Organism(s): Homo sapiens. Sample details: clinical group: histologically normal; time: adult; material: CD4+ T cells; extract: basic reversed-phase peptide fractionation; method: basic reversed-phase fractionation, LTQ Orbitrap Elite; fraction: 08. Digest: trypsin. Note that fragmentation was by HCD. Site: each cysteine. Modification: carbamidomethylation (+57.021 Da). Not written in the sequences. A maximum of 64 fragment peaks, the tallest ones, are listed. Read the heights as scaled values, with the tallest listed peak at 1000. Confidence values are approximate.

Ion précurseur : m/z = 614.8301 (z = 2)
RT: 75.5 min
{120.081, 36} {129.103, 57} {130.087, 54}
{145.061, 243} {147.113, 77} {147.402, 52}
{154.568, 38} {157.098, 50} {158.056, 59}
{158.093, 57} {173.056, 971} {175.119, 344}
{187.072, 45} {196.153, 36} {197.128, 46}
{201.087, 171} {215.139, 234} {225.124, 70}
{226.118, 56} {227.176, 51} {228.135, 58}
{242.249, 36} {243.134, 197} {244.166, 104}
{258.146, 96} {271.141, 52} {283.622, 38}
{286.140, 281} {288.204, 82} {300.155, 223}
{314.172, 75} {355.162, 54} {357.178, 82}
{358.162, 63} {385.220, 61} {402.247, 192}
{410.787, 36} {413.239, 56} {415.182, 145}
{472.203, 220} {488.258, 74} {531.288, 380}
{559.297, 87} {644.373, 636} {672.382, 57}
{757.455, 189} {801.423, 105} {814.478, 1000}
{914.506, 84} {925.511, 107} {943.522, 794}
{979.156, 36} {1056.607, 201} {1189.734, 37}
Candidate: (+43.01)-EIEGLLENIR, 99%
Monoisotopic mass: 1227.6459 Da | Share of listed intensity explained: 81% | Bonds covered: 9 of 9 | From protein: Kinesin-like protein KIF3A (KIF3A, Q9Y496) | Protein positions: 570-579 | Neutral mass: 1227.646 Da | Residues whose order the peaks leave open: none
Fragment assignments:
- a1, 145.061
- y1-NH3, 158.093
- b1, 173.056
- y1, 175.119
- internal-EG, 187.072
- internal-IE-CO, 215.139
- internal-IE-H2O, 225.124
- internal-LL, 227.176
- internal-NI, 228.135
- internal-IE, 243.134
- a2, 258.146
- b2, 286.140
- y2, 288.204
- internal-IEG, 300.155
- internal-LEN, 357.178
- y3-NH3, 385.220
- y3, 402.247
- internal-IEGL, 413.239
- b3, 415.182
- b4, 472.203
- y4, 531.288
- y5, 644.373
- y6, 757.455
- y7, 814.478
- y8-H2O, 925.511
- y8, 943.522
- y9, 1056.607